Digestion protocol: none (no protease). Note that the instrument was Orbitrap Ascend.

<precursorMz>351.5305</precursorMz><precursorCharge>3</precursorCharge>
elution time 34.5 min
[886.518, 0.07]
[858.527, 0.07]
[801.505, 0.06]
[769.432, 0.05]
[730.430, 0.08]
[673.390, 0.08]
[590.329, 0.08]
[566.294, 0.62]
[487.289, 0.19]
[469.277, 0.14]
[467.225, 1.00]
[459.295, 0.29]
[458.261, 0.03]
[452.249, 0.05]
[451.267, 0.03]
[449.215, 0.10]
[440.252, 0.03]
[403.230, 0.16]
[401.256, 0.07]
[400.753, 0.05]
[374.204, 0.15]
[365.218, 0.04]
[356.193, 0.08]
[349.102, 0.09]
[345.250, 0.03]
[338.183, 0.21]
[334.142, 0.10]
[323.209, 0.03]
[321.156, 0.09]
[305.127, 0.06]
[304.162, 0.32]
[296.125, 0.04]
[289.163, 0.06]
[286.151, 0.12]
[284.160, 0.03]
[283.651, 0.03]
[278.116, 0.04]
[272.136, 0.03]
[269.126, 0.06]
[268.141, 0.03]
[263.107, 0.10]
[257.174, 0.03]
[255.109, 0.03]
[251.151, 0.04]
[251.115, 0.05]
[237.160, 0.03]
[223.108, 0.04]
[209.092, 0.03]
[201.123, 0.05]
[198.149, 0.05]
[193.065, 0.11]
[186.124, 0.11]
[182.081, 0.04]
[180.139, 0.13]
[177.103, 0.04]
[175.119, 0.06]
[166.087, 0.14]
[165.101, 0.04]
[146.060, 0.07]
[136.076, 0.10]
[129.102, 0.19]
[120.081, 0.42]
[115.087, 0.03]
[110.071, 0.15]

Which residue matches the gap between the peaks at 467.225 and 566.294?
Between the peaks lies a gap of 99.069, matching valine (V), for which the residue mass is 99.068.

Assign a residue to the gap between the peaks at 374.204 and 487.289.
The gap equals 113.085 and corresponds to leucine or isoleucine (L/I), which has a residue mass of 113.084.

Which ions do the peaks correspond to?
182.081: y1; 338.183: y2; 467.225: y3; 566.294: y4; 283.651: y4(2+); 186.124: b2; 374.204: b4; 487.289: b5; 321.156: y2-NH3; 449.215: y3-H2O; 356.193: b4-H2O; 469.277: b5-H2O; 459.295: a5; 201.123: internal SL; 268.141: internal ER-H2O; 286.151: internal ER; 136.076: Imm-Y

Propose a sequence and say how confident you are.
GKTSLVERY
How sure: near certain, 99%